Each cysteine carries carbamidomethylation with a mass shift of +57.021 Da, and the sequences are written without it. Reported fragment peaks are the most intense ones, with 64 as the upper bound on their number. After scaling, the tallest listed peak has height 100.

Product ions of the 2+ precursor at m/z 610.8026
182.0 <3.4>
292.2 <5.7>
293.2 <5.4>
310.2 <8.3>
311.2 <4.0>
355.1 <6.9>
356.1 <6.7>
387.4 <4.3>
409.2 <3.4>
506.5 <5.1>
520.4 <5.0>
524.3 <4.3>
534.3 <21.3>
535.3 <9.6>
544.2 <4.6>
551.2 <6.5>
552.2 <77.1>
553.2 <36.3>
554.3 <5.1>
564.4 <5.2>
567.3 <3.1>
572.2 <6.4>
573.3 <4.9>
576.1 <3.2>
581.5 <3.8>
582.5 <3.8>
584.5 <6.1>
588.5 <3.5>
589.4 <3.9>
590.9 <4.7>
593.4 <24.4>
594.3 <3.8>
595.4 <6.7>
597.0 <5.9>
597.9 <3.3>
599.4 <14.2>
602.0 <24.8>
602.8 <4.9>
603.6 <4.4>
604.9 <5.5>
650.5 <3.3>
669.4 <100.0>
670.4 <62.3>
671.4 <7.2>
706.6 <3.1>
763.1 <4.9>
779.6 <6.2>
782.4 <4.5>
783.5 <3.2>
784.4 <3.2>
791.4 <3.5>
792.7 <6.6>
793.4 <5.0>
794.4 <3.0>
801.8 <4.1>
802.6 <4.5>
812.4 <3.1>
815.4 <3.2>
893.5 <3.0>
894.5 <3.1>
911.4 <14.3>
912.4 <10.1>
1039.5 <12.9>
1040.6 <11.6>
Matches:
1. FGFSLPYVQY (very high, 99%)
Mass error: -0.6 ppm | Matched intensity: 53% | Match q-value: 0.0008 | Source protein: Beta-1,4-galactosyltransferase 1 (B4GALT1, P15291) | Location: 276-285 | Species: Homo sapiens | Peptide ends: one end was not made by the enzyme | Order taken from the database: F1-S4
Fragment matches: y1 = 182.0; y2-18 = 292.2; y2 = 310.2; y3 = 409.2; b5-18 = 534.3; b5-18 iso1 = 535.3; b5 = 552.2; b5 iso1 = 553.2; y4 = 572.2; precursor-18^2 = 602.0; y5 = 669.4; y6 = 782.4; a7 = 784.4; b7 = 812.4; b8-18 = 893.5; b8 = 911.4; b8 iso1 = 912.4; b9 = 1039.5

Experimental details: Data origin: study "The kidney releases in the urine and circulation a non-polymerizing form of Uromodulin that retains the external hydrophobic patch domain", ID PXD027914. The sample originates from Homo sapiens. Sample details: method: Orbitrap Fusion Lumos, trypsin digest, CID. The protease here was trypsin. Precursors were fragmented using CID. Expect fragment mass errors of up to 0.5 m/z.